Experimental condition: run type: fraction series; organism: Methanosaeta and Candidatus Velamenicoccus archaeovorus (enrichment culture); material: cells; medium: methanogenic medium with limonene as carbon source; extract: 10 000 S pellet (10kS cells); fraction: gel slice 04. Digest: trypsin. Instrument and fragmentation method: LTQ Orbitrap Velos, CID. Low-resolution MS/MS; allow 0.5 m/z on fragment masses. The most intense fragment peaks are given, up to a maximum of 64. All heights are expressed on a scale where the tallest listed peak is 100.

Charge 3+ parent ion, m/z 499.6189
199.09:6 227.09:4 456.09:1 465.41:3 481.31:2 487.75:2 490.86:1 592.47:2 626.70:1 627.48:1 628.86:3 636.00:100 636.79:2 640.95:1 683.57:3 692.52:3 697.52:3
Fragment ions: {"592.47": "y(10) 2+", "636.00": "y(11) 2+", "692.52": "y(12) 2+", "227.09": "b(2)", "683.57": "y(12)-H2O 2+", "199.09": "a(2)"}
Match: LISGKPQEQEVLR (strong, 90%)
Elemental formula: C65H113N19O21
Calculated mass: 1495.8358 Da
Mass error: -0.6 ppm
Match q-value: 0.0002